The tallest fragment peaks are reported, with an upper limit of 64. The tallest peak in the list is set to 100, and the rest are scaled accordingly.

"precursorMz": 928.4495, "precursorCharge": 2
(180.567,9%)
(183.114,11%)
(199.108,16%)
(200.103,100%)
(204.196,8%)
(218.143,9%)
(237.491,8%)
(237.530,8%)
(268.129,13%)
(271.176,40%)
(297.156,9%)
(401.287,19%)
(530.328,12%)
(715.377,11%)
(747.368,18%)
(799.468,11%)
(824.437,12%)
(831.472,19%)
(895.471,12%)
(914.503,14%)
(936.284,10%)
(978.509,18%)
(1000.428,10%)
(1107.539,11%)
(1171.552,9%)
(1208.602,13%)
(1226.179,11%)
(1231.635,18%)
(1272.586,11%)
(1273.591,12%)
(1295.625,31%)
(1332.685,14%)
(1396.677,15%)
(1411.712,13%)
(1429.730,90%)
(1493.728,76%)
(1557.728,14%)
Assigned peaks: 401.287 [y3] | 530.328 [y4] | 824.437 [y6] | 895.471 [y7] | 1171.552 [y9] | 1272.586 [y10] | 1557.728 [y13] | 200.103 [b3] | 271.176 [y2-NH3] | 831.472 [y7-CH4SO] | 978.509 [y8-CH4SO] | 1208.602 [y10-CH4SO] | 1295.625 [y11-CH4SO] | 1396.677 [y12-CH4SO] | 1493.728 [y13-CH4SO] | 1273.591 [y10 isotope]
Potential peptides:
  AGAVPTSTEM(ox)AM(ox)FELLR (99%)
Precursor mass error: -0.6 ppm; Cleavages seen: 8 of 16; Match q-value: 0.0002; From protein: Hydrolase, isochorismatase family (CT1677, Q8KBV5); Organism: Chlorobaculum tepidum

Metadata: The biological material was derived from Chlorobaculum tepidum TLS. Recorded for this sample: material: extracellular sulfur globules; time: 40 hours post incubation. Protease used: trypsin. The technique used to fragment the peptides was HCD.